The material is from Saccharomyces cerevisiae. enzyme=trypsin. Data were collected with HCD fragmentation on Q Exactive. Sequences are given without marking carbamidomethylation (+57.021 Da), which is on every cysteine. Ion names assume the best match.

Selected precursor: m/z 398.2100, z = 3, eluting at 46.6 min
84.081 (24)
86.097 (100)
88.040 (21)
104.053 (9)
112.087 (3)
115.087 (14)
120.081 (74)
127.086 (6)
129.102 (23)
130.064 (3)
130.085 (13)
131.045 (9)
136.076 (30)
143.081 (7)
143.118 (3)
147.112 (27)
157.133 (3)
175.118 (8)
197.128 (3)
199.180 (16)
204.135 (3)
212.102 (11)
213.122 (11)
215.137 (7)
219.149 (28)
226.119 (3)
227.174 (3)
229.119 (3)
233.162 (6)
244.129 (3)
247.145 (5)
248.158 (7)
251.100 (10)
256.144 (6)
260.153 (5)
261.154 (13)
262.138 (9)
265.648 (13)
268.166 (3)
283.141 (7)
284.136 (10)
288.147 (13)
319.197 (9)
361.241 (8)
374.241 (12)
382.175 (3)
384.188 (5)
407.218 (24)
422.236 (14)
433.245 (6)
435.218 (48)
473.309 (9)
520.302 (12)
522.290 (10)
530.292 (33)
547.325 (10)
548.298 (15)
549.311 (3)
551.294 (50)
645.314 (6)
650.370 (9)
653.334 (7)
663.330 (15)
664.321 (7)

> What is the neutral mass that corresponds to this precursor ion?
1191.608 Da, where the mass equals 3 times (m/z − 1.00728).

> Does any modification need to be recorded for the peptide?
Negative.

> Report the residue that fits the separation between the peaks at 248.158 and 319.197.
The gap amounts to 71.039; the matching residue is alanine (A) at residue mass 71.037.

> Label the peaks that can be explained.
ion	m/z
y1 +K	147.112
y2 +T	248.158
y3 +A	319.197
y4 +N	433.245
y5 +P	530.292
y5(2+)	265.648
y6 +D	645.314
b2 +RM	288.147
b3 +F	435.218
b4 +I	548.298
b5 +D	663.330
y1-H2O	129.102
y1-NH3	130.085
a2	260.153
a3	407.218
a4	520.302
internal PN	212.102
internal ID	229.119
internal PNA	283.141
internal PNAT	384.188
Imm-K-NH3	84.081
Imm-L/I	86.097
Imm-D	88.040
Imm-M	104.053
Imm-R-NH3	112.087
Imm-F	120.081

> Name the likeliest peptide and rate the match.
#1 RMFIDPNATK	confident, 99%

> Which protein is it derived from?
Eisosome protein 1 (EIS1, Q05050), residues 107 to 116.

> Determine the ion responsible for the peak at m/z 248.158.
m/z 248.158 is identified as y2, representing the last 2 residues (TK), charge 1+.

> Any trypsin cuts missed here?
Uncut after R1; total 1.

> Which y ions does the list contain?
y1, y2, y3, y4, y5 and y6.